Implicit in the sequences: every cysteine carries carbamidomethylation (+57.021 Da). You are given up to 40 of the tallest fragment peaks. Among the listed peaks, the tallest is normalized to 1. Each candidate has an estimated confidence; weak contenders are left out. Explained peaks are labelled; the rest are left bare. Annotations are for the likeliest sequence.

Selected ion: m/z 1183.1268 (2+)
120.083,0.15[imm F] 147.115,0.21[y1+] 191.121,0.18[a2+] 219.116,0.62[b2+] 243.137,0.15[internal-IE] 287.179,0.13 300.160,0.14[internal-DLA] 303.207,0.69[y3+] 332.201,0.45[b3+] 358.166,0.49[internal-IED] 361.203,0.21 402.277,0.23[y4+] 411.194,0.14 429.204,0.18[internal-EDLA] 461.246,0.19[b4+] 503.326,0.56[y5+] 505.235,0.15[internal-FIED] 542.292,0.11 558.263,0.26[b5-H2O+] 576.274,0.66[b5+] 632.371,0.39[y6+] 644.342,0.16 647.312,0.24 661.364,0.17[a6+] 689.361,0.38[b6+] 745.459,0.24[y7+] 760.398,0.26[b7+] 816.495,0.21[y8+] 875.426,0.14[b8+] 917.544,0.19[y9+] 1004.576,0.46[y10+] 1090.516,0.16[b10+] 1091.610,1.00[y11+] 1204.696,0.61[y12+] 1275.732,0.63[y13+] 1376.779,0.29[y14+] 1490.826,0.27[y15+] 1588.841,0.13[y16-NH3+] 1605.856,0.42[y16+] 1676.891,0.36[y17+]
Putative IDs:
* AFIEDLADNTALSSTALETVGVK, firm
Mods: none
Intensity explained: 92%
Backbone bonds with an ion: 20 of 22
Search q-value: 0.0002
Source protein: Methyltransferase (CKN69_02120, A0A2R8A1X5)
Position in protein: 187-209
Species: Carnobacterium divergens

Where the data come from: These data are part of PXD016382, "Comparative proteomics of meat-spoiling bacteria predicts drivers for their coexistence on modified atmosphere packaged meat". Conditions of this sample: material: bacterial cells; medium: meat simulation medium; time: exponential growth phase. Digestion was done with trypsin. Fragment spectra were generated by HCD and measured on Q Exactive HF-X.